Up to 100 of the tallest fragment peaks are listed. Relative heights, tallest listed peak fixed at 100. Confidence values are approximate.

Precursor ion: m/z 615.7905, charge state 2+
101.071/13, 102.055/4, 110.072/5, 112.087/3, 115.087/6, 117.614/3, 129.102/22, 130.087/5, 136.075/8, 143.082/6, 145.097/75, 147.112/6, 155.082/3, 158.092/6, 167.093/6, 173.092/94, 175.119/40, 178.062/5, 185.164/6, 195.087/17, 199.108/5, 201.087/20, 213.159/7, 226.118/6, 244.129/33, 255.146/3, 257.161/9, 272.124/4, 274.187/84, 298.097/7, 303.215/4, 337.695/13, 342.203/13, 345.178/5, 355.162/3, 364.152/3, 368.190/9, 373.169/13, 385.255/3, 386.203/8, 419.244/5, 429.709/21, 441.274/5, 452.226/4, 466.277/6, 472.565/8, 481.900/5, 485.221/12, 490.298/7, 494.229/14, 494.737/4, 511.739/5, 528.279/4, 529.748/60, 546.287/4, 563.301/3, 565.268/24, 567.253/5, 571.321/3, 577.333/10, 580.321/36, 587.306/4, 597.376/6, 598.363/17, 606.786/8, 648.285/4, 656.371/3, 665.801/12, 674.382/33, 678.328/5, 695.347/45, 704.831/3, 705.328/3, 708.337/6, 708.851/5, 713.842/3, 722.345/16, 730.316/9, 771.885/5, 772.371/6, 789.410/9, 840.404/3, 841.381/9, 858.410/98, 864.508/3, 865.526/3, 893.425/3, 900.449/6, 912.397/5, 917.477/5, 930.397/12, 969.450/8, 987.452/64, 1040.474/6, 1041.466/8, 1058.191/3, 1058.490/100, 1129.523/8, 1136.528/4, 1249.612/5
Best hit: TAAEYDNYRK - confident
Mods: none
Formula: C53H79N15O19
Error: -1.0 ppm
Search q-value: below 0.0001
Protein's organism: Akkermansia muciniphila
Measured neutral mass: 1229.566 Da
Order not shown by the fragments: none
Annotation: 102.055 is Imm-E, 112.087 is Imm-R-NH3, 115.087 is internal-AA-CO, 129.102 is y1-H2O+, 130.087 is y1-NH3+, 136.075 is Imm-Y, 143.082 is internal-AA, 145.097 is a2+, 147.112 is y1+, 155.082 is b2-H2O+, 173.092 is b2+, 201.087 is internal-AE, 226.118 is b3-H2O+, 244.129 is b3+, 272.124 is internal-AAE, 303.215 is y2+, 345.178 is a4+, 355.162 is b4-H2O+, 364.152 is internal-AEY, 373.169 is b4+, 429.709 is y6++, 466.277 is y3+, 485.221 is y7-H2O++, 494.229 is y7++, 529.748 is y8++, 565.268 is y9++, 580.321 is y4+, 606.786 is p-H2O++, 695.347 is y5+, 840.404 is y6-H2O+, 841.381 is y6-NH3+, 858.410 is y6+, 969.450 is y7-H2O+, 987.452 is y7+, 1040.474 is y8-H2O+, 1041.466 is y8-NH3+, 1058.490 is y8+, 1129.523 is y9+
Probable co-eluting peptide: GHCSYNRKPSAELVQDPSGGTKK/4 at m/z 615.56, with 195.087 is b2+, 298.097 is b3+, 490.298 is y5+, 577.333 is y6+, 674.382 is y7+, 789.410 is y8+

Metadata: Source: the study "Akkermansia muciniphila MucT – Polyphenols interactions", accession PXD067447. Organism(s): Akkermansia muciniphila ATCC BAA-835. Sample conditions: strain: MucT (ATCC BAA-835); material: cells; medium: basal medium; treatment: vehicle control; time: 12 h. Digestion was done with trypsin. MS/MS on Orbitrap Exploris 480, fragmentation by HCD.